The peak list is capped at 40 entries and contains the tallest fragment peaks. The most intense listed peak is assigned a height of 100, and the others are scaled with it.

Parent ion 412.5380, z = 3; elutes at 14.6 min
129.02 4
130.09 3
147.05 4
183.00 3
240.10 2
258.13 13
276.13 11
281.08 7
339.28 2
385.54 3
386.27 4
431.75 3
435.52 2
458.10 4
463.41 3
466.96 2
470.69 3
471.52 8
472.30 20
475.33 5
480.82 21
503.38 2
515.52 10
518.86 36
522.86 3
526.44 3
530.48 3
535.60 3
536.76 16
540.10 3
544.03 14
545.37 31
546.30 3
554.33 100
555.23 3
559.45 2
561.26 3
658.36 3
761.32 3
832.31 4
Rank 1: KASSWN[Deamidated]REEK
How sure: highly likely
Modifications: deamidation on N6 | Elemental formula: C52H82N16O19 | Monoisotopic mass: 1234.5942 Da | Error: -1.7 ppm | Share of listed intensity explained: 61% | Cleavages seen: 7 of 9 | Order not shown by the fragments: W5-N6, R7-E8
Ion assignments:
mz,ion
147.05,y1
276.13,y2
561.26,y4
431.75,y6^2+
475.33,y7^2+
518.86,y8^2+
554.33,y9^2+
480.82,b8^2+
545.37,b9^2+
258.13,y2-H2O

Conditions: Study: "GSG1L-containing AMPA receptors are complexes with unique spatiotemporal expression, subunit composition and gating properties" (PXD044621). The sample originates from Rattus norvegicus. Affinity purification from solubilized rat brain membranes; SDS-PAGE, silver stain, lanes cut in two, in-gel trypsin digestion; nano-LC C18 reversed phase, Orbitrap Elite, positive ESI, CID top-10 data-dependent acquisition. Recorded for this sample: material: brain membranes; extract: affinity purified protein complexes, in-gel tryptic digest. Protease for the digest: trypsin. Source instrument: LTQ Orbitrap Elite. Fragment m/z values are accurate only to about 0.5.